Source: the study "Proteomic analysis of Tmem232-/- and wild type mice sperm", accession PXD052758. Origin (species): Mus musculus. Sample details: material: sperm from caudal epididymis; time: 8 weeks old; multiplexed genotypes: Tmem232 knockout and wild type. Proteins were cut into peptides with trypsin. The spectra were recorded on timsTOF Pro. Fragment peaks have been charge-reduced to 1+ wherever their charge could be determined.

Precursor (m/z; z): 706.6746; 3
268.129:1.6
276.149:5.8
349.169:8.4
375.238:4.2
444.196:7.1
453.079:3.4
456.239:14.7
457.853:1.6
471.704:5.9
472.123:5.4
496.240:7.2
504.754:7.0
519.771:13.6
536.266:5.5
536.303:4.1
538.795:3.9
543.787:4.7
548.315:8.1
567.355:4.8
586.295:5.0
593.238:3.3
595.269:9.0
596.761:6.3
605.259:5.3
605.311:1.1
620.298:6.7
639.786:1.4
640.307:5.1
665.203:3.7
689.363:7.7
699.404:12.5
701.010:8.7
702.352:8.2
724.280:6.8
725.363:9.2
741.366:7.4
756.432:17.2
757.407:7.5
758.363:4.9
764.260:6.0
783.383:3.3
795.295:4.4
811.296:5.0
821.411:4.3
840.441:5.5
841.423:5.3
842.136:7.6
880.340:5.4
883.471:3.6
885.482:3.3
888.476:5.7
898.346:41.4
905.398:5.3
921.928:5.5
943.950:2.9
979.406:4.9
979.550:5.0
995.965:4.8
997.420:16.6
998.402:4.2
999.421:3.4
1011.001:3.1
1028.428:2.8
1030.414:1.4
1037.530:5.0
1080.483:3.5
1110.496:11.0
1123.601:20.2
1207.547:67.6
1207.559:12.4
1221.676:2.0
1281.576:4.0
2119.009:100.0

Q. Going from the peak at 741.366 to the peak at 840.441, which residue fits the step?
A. Taking the difference yields 99.075, in agreement with valine (V), residue mass 99.068.

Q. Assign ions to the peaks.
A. y3 at 349.169, y5 at 593.238, y6 at 724.280, y8 at 898.346, y9 at 997.420, y10 at 1110.496, y11 at 1207.547, y17(2+) at 921.928, b6 at 741.366, b7 at 840.441, b8(2+) at 456.239, y8-H2O at 880.340, y9-H2O at 979.406, y11-H2O(2+) at 595.269, b5-H2O at 586.295, b13-NH3(2+) at 689.363

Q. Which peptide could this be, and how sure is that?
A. KFAQEHVAPLVSSMDEN(+0.98)SK
How sure: probable, 95%